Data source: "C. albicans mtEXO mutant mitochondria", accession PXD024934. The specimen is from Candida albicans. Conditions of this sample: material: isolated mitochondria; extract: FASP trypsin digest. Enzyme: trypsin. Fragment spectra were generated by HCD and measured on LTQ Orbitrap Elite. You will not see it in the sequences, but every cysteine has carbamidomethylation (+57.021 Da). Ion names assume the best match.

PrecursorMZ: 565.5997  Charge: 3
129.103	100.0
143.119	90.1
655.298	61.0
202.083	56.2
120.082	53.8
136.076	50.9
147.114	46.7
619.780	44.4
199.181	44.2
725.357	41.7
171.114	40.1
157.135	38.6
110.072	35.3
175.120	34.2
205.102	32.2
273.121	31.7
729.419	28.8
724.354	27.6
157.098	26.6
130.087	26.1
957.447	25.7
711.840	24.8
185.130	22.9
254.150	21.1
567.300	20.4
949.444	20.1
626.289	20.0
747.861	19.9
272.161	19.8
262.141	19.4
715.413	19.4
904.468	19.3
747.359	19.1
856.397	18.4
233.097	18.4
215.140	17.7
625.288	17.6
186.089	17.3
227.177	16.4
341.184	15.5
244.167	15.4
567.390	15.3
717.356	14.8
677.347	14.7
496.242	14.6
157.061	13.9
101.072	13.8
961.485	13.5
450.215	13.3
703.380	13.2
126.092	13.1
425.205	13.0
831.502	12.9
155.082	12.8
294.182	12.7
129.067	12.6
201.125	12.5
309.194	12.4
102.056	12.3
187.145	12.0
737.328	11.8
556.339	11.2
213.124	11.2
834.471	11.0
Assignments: 175.120 -> y1 +R; 450.215 -> y4 +GMS; 737.328 -> y7 +GTE; 619.780 -> y12++; 655.298 -> y13++ +A; 711.840 -> y14++ +I; 747.359 -> y15++ +A; 202.083 -> b2 +SN; 273.121 -> b3 +A; 102.056 -> imm E; 747.861 -> y15++ isotope
Assignment: SNAIAPGPIDGTEGMSR + a sodium ion in place of a proton (+21.982 Da) (site open) (40%) / something else (60%)
Neutral mass: 1693.777 Da